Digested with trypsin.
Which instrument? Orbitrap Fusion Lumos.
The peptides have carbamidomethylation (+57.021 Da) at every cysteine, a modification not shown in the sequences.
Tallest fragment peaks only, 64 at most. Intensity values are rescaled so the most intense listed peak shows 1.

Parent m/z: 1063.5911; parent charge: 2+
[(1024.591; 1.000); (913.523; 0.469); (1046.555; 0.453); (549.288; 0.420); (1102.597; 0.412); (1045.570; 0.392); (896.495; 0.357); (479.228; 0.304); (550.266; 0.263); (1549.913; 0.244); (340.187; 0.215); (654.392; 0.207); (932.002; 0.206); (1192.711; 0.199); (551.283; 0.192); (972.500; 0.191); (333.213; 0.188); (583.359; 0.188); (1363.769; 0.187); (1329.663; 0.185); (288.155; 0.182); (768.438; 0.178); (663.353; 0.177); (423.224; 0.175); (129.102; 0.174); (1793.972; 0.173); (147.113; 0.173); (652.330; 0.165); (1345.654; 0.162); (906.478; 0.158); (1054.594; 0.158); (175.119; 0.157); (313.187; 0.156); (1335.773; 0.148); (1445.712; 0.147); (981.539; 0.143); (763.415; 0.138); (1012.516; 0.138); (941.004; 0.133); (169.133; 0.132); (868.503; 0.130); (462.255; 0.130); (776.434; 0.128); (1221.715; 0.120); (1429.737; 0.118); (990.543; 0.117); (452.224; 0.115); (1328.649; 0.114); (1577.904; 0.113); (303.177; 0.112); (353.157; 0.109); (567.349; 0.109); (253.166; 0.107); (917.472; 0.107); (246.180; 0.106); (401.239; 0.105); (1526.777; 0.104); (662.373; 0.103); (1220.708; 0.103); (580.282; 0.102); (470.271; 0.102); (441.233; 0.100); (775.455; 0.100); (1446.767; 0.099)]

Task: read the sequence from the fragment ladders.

A precursor at m/z 1063.5911 with charge 2+ means a neutral mass of 2125.168 Da.

Series: y; read from: C-terminus; start: water plus a proton (19.018):
y1 147.113: +128.095 = K
y2 246.180: +99.067 = V
y3 333.213: +87.033 = S
y4 462.255: +129.042 = E
y5 549.288: +87.033 = S
y6 662.373: +113.085 = L/I
y7 763.415: +101.042 = T
y8 906.478: +143.063 = E(+14.02)
y10 1102.597: +196.119 = perhaps P + V (order unknown)
Final y -> MH+: 1023.58 = an open gap

b ions in order from the N-terminus, measured from a proton (1.007):
b ion 470.271: +469.264 = an open gap
b ion 583.359: +113.088 = L/I
b ion 654.392: +71.033 = A
b ion 768.438: +114.046 = N
b ion 896.495: +128.057 = Q
b ion 1024.591: +128.096 = K
b ion 1220.708: +196.117 = perhaps P + V (order unknown)
b ion 1363.769: +143.061 = E(+14.02)
b ion 1577.904: +214.135 = perhaps L/I + T (order unknown)
b ion 1793.972: +216.068 = perhaps D + T, or E + S (order unknown)
What is left from the last b ion to MH+ less water: 314.19 = perhaps K + W (order unknown)

What the steps support is <gap 469.264>LANQK<gap 196.117>E(me)TLSESVK; they leave the rest open. I and L are not distinguished.

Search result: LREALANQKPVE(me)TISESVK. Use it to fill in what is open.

LREA weighs 469.265, for the gap of 469.264.
PV weighs 196.121, for the gap of 196.117.
The peptide's calculated mass is 2125.174 Da.

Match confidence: good
Peaks accounted for:
mz,ion
147.113,y1
246.180,y2
333.213,y3
462.255,y4
549.288,y5
662.373,y6
763.415,y7
906.478,y8
1102.597,y10
470.271,b4
583.359,b5
654.392,b6
768.438,b7
896.495,b8
1024.591,b9
1220.708,b11
1363.769,b12
1577.904,b14
1793.972,b16
941.004,b17++
990.543,b18++
129.102,y1-H2O
253.166,b2-NH3
932.002,b17-H2O++
981.539,b18-H2O++
868.503,a8
1192.711,a11
1335.773,a12
1549.913,a14
1054.594,precursor-H2O++
340.187,internal PVE(me)
441.233,internal PVE(me)T
1221.715,b11 isotope